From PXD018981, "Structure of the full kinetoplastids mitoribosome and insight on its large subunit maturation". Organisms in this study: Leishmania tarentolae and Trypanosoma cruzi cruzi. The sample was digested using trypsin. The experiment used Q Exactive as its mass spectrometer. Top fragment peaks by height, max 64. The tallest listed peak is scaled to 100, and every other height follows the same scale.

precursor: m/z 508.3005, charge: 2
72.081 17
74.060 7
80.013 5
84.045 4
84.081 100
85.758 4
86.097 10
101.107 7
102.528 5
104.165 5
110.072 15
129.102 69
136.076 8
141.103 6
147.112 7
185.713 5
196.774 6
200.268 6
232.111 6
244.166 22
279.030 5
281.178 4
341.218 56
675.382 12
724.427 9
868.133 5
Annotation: {"y1 +K": 147.112, "y2 +P": 244.166, "y3 +P": 341.218, "y8": 724.427, "b7": 675.382, "y1-H2O": 129.102, "a1": 101.107, "imm(K-NH3)": 84.081, "imm(L/I)": 86.097, "imm(Y)": 136.076}
Peptide: KYGAALAPPK - 90%
Chemical formula: C48H78N12O12
Error: +0.2 ppm
Matched intensity: 74%
Bonds covered: 4 of 9
Taxon: Leishmania tarentolae
Observed mass: 1014.586 Da
Residues whose order the peaks leave open: K1-Y2, G3-A7